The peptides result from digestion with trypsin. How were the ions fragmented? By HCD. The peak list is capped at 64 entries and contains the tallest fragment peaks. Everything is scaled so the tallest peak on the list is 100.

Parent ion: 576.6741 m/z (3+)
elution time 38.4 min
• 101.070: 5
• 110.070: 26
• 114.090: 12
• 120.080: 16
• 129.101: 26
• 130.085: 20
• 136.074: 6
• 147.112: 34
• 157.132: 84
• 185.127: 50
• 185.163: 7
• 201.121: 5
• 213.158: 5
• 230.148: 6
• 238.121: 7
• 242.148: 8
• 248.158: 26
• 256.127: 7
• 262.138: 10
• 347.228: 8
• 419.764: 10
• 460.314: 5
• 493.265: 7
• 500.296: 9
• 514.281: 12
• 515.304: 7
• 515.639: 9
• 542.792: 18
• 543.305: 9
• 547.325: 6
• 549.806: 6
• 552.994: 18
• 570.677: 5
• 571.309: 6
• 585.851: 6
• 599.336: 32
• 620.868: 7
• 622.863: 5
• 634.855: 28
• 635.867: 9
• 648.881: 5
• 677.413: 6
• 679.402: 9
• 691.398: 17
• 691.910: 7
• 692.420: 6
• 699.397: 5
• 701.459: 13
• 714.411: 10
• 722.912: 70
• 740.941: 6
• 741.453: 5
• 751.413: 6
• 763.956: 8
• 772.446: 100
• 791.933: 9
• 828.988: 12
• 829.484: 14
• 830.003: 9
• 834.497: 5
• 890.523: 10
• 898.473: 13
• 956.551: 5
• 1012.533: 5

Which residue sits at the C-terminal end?
Lysine [K].

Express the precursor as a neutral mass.
1727.000 Da. Working: subtract the proton mass 1.00728 from the m/z, then multiply by 3.

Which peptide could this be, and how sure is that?
ALVSLRSYHLQIVTK, confident

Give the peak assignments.
101.070 -> Imm-Q; 110.070 -> Imm-H; 129.101 -> y1-H2O; 130.085 -> y1-NH3; 136.074 -> Imm-Y; 147.112 -> y1; 157.132 -> a2; 185.127 -> b2; 185.163 -> int. LV-CO; 201.121 -> int. SL; 213.158 -> int. LV; 230.148 -> y2-H2O; 242.148 -> int. LQ; 248.158 -> y2; 347.228 -> y3; 419.764 -> y7++; 460.314 -> y4; 514.281 -> b9++; 515.304 -> y13+++; 515.639 -> y13+++ isotope; 552.994 -> y14+++; 570.677 -> prec-H2O+++; 622.863 -> y10++; 634.855 -> b11++; 679.402 -> y11++; 691.398 -> b12++; 701.459 -> y6; 714.411 -> y12-NH3++; 722.912 -> y12++; 740.941 -> b13++; 772.446 -> y13++; 828.988 -> y14++; 829.484 -> y14++ isotope; 890.523 -> b8